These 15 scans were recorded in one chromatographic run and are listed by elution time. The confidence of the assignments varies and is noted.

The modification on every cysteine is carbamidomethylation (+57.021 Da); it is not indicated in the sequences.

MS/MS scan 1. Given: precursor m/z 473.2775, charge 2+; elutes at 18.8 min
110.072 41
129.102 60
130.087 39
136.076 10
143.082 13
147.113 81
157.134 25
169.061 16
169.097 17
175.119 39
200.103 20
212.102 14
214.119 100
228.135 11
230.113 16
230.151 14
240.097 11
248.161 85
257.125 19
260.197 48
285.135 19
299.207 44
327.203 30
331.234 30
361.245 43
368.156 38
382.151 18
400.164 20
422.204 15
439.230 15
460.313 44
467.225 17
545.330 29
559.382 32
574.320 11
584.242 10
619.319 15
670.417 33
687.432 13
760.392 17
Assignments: y1 (147.113) | y2 (248.161) | y3 (361.245) | y4 (460.313) | y5 (559.382) | y1-H2O (129.102) | y1-NH3 (130.087) | y2-H2O (230.151) | y6-NH3 (670.417) | b2-H2O (169.061) | b3-H2O (240.097) | b4-H2O (368.156) | b5-H2O (467.225) | a3 (230.113) | int(AQ) (200.103) | int(QV) (228.135) | int(GAQ) (257.125) | int(QVV) (327.203)
Candidates:
1. EGAQVVITK isolated at M+1 (99%)

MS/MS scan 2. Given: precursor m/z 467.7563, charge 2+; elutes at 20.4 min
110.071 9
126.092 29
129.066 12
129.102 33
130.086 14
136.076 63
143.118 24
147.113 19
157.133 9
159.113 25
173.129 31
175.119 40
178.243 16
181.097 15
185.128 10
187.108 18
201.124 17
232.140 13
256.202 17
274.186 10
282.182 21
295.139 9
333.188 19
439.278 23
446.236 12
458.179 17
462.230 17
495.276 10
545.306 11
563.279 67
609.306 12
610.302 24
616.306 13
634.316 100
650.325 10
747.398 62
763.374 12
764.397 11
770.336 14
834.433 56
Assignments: y1 (175.119) | y3 (333.188) | y4 (462.230) | y5 (563.279) | y6 (634.316) | y7 (747.398) | y8 (834.433) | b2 (187.108) | y6-H2O (616.306) | b3-H2O (282.182) | a2 (159.113) | int(LA-CO) (157.133) | int(SL-CO) (173.129) | int(LA) (185.128) | int(SL) (201.124)
Candidates:
1. VSLATEASR isolated at M+1 (99%)

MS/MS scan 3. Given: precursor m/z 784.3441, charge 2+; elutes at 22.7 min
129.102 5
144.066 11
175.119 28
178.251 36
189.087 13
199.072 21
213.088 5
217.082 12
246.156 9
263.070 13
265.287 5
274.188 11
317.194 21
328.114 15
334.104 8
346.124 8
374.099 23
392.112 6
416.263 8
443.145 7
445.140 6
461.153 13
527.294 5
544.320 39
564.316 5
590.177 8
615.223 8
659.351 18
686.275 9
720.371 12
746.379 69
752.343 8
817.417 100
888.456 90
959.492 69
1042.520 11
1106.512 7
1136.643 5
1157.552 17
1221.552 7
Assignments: y1 (175.119) | y2 (246.156) | y3 (317.194) | y4 (416.263) | y5 (544.320) | y6 (659.351) | y7 (746.379) | y8 (817.417) | y9 (888.456) | y10 (959.492) | y12 (1221.552) | b2 (217.082) | b3 (346.124) | b4 (461.153) | y5-NH3 (527.294) | y12-CH4SO (1157.552) | b2-H2O (199.072) | b3-H2O (328.114) | b4-H2O (443.145) | b5-H2O (590.177) | b6-CH4SO (615.223) | a2 (189.087) | int(DM[+15.9949]) (263.070) | int(DM[+15.9949]A) (334.104) | int(EDM[+15.9949]-H2O) (374.099) | int(EDM[+15.9949]) (392.112)
Candidates:
1. DTEDM[+15.9949]AAASDQVAAR isolated at M+1 (99%)

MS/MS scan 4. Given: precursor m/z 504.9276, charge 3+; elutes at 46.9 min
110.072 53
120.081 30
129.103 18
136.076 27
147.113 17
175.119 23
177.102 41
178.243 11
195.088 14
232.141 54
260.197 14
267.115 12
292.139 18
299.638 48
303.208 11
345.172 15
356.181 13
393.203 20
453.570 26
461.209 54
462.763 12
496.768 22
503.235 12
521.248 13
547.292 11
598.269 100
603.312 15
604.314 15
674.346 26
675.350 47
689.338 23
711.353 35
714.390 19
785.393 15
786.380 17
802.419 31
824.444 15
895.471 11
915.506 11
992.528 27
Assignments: y1 (175.119) | y2 (232.141) | y4 (461.209) | y5 (598.269) | y5^2 (299.638) | y6 (711.353) | y6^2 (356.181) | y7 (824.444) | y8 (895.471) | y9 (992.528) | y9^2 (496.768) | y10^2 (547.292) | y12^3 (453.570) | b3 (292.139) | b5 (521.248) | b7 (689.338) | b7^2 (345.172) | b8 (802.419) | b9 (915.506) | b5-H2O (503.235) | b8-NH3 (785.393) | b8-NH3^2 (393.203) | int(GH) (195.088) | immonium H (110.072)
Candidates:
1. PGHQTPALIHNDGR (99%)

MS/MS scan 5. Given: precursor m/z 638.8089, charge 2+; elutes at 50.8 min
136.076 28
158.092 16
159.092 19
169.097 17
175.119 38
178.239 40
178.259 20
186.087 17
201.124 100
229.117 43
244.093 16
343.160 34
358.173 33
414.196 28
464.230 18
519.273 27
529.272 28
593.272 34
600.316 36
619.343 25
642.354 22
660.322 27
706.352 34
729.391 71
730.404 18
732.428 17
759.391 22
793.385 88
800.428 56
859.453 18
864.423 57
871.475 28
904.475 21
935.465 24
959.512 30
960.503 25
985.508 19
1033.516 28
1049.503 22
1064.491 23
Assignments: y1 (175.119) | y5 (519.273) | b2 (244.093) | y1-NH3 (158.092)
Candidates:
1. ENEGDLVMAAAR isolated at M+1 (30%)

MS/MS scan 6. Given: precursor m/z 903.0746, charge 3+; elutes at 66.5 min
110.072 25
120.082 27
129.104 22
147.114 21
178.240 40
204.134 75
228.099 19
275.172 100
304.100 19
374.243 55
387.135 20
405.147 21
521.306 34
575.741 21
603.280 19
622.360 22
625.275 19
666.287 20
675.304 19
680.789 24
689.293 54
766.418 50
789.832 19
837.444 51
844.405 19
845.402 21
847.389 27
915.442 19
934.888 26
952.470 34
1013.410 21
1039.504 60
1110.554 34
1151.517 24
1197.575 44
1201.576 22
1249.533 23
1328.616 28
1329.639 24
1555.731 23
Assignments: y1 (147.114) | y2 (204.134) | y3 (275.172) | y4 (374.243) | y5 (521.306) | y6 (622.360) | y8 (766.418) | y9 (837.444) | y10 (952.470) | y11 (1039.504) | y12 (1110.554) | y13 (1197.575) | y14 (1328.616) | y16 (1555.731) | y18^2 (915.442) | y23^2 (1201.576) | b3 (304.100) | b4 (405.147) | b9 (1013.410) | b10^2 (575.741) | b11 (1249.533) | b11^2 (625.275) | b12^2 (689.293) | b17^2 (934.888) | y1-H2O (129.104) | b4-H2O (387.135) | b12-NH3^2 (680.789) | b14-NH3^2 (789.832) | immonium H (110.072) | immonium F (120.082)
Candidates:
1. N[+0.9840]GMTENDIHHVQMSASDAGSTFVAGK isolated at M+2 (90%)

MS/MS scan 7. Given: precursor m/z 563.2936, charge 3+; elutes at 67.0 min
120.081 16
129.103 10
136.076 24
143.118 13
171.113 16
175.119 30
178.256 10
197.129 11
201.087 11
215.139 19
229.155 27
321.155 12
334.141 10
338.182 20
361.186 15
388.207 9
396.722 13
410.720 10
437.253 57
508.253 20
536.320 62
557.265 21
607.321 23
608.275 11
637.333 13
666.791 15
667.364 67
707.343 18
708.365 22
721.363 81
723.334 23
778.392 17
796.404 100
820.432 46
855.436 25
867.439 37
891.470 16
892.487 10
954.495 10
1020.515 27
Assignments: y1 (175.119) | y2 (338.182) | y3 (437.253) | y4 (536.320) | y5 (667.364) | y6 (796.404) | y7 (867.439) | b5 (508.253) | b6 (607.321) | b7 (721.363) | b7^2 (361.186) | b8 (820.432) | b8^2 (410.720) | b9 (891.470) | b10 (1020.515) | y2-NH3 (321.155) | y6-H2O (778.392) | int(AV-CO) (143.118) | int(AV) (171.113) | int(AE) (201.087) | immonium Y (136.076)
Candidates:
1. IADHAVNVAEMVVYR isolated at M+1 (99%)

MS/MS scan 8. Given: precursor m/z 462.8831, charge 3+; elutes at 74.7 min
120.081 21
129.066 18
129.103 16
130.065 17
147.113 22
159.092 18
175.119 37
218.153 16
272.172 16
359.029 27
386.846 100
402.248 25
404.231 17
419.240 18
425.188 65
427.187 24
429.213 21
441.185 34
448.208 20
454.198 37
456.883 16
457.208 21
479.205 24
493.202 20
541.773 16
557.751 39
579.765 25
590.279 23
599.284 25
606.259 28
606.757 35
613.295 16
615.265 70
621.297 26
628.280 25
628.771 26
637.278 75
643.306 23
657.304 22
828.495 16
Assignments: y1 (175.119) | y3 (402.248) | y9^2 (579.765) | y9^3 (386.846) | y10^2 (637.278) | y10^3 (425.188) | y10-H2O^2 (628.280) | y10-NH3^2 (628.771) | precursor-H2O^3 (456.883) | precursor-NH3^3 (457.208) | immonium F (120.081)
Candidates:
1. LDLNTFNEINR + a calcium ion in place of two protons (+37.947 Da) (site open) (30%)

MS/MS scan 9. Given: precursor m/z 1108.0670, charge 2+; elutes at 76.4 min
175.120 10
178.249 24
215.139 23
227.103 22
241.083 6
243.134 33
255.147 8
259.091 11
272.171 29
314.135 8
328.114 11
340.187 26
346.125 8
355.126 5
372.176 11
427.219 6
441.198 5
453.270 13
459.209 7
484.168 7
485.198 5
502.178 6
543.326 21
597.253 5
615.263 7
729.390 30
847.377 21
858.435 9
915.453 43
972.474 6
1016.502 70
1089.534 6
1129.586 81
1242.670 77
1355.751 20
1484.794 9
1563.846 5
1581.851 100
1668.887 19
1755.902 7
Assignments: y1 (175.120) | y2 (272.171) | y5 (543.326) | y7 (729.390) | y8 (858.435) | y9 (915.453) | y10 (1016.502) | y11 (1129.586) | y12 (1242.670) | y13 (1355.751) | y14 (1484.794) | y15 (1581.851) | y16 (1668.887) | y17 (1755.902) | b2 (243.134) | b3 (372.176) | b4 (459.209) | y2-NH3 (255.147) | y15-H2O (1563.846) | b4-H2O (441.198) | b6-H2O (615.263) | a2 (215.139) | int(PE) (227.103) | int(EE-H2O) (241.083) | int(EE) (259.091) | int(SPE) (314.135) | int(EES-H2O) (328.114) | int(PEI) (340.187) | int(EES) (346.125) | int(SPEI) (427.219) | int(PEII) (453.270)
Candidates:
1. IEESSSPEIIITGEGEGTIPR isolated at M+1 (99%)

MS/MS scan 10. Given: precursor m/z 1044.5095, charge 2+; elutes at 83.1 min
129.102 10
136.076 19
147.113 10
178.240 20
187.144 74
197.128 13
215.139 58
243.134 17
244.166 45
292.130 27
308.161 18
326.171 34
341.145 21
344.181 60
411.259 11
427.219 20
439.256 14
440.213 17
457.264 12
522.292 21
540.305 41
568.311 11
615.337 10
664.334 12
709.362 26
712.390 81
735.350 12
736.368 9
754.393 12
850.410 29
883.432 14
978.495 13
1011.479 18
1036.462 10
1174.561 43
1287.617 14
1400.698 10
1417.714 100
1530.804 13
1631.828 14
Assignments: y1 (147.113) | y5 (615.337) | y6 (712.390) | b2 (292.130) | y1-H2O (129.102) | immonium Y (136.076)
Candidates:
1. YQVNGPAATLETMPPLEEK (55%)

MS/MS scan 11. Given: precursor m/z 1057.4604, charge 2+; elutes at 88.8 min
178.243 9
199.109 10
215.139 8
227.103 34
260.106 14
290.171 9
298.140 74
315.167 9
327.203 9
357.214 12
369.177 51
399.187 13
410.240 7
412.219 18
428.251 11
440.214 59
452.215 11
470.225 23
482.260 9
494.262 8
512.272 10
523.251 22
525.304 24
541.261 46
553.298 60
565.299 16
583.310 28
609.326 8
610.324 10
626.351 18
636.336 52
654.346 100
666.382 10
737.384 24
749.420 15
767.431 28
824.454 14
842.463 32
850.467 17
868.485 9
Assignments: nothing assigned
Candidates: no peptide assigned

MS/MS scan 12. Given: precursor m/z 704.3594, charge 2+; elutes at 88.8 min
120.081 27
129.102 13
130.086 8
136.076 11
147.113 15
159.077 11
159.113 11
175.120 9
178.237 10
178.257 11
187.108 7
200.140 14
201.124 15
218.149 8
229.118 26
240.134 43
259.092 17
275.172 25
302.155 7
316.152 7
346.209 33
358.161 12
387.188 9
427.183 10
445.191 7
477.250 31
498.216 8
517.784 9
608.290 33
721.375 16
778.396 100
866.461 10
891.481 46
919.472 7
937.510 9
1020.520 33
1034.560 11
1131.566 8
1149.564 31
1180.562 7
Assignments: y1 (147.113) | y2 (218.149) | y3 (275.172) | y4 (346.209) | y5 (477.250) | y6 (608.290) | y7 (721.375) | y8 (778.396) | y9 (891.481) | y10 (1020.520) | y11 (1149.564) | b2 (159.077) | b4 (387.188) | y1-H2O (129.102) | y1-NH3 (130.086) | y2-H2O (200.140) | y2-NH3 (201.124) | b3-H2O (240.134) | b5-H2O (498.216) | int(SV-CO) (159.113) | int(SV) (187.108) | int(VE) (229.118) | int(EE) (259.092) | int(GLM) (302.155) | int(SVE) (316.152) | int(VEE) (358.161) | int(SVEE) (445.191)
Candidates:
1. ASVEELGLMMAGAK isolated at M+1 (99%)

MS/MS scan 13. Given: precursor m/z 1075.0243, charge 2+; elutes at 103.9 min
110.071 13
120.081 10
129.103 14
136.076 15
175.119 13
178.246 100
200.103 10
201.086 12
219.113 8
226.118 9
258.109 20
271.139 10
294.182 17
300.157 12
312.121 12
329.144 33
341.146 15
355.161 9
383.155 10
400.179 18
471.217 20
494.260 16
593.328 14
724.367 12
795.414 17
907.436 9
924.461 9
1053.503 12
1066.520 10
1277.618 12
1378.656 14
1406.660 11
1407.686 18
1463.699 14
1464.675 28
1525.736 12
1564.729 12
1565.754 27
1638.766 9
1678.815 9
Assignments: y2 (294.182) | y4 (494.260) | y5 (593.328) | y6 (724.367) | y7 (795.414) | y10 (1066.520) | y13 (1406.660) | y15 (1564.729) | b3 (271.139) | b4 (400.179) | b5 (471.217) | y1-H2O (129.103) | b4-NH3 (383.155) | int(DAA) (258.109) | int(VAE) (300.157) | int(AQE) (329.144) | int(PQD) (341.146) | immonium F (120.081)
Candidates:
1. AAQEALTGPQDAAEAMVAEFK isolated at M+1 (99%)

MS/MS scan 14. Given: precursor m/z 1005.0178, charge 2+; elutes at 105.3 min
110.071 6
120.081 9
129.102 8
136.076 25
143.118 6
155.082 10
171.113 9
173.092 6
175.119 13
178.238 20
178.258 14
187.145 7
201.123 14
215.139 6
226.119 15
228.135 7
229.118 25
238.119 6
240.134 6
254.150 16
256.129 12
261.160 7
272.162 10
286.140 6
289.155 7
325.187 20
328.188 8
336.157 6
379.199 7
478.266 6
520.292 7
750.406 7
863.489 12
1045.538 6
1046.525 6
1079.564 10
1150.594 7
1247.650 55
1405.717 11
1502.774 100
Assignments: y1 (175.119) | y4 (520.292) | y6 (750.406) | y7 (863.489) | y9 (1079.564) | y10 (1150.594) | y11 (1247.650) | y13 (1405.717) | y14 (1502.774) | b2 (171.113) | b3 (272.162) | b3-H2O (254.150) | b4-H2O (325.187) | a2 (143.118) | int(PG) (155.082) | int(AT) (173.092) | int(TL-CO) (187.145) | int(VT) (201.123) | int(TL) (215.139) | int(PGT-H2O) (238.119) | int(PGT) (256.129) | int(TAY) (336.157) | immonium Y (136.076)
Candidates:
1. VATAYPGTPASEIMVTLMR isolated at M+1 (99%)

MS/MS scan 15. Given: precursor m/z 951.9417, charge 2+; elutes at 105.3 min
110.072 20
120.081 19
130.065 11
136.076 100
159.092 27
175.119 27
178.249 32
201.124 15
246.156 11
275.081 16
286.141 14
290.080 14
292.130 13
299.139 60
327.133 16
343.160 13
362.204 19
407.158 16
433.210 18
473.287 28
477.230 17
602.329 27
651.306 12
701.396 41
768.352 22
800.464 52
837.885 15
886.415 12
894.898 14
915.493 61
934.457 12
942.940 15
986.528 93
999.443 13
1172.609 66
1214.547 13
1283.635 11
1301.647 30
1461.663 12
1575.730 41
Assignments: y1 (175.119) | y2 (246.156) | y4 (473.287) | y5 (602.329) | y6 (701.396) | y7 (800.464) | y8 (915.493) | y9 (986.528) | y10 (1172.609) | y11 (1301.647) | y14 (1575.730) | b2 (327.133) | y11-H2O (1283.635) | a2 (299.139) | int(GGC) (275.081) | int(ADV) (286.141) | int(CE) (290.080) | int(VEN) (343.160) | immonium Y (136.076) | immonium W (159.092)
Candidates:
1. YYGGCEWADVVENLAR isolated at M+1 (90%)

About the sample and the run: Source organism: Moorella thermoacetica ATCC 39073. Sample details: strain: ATCC 39073. The proteins underwent trypsin digestion. Fragmentation by HCD; spectra measured on Orbitrap Fusion Lumos.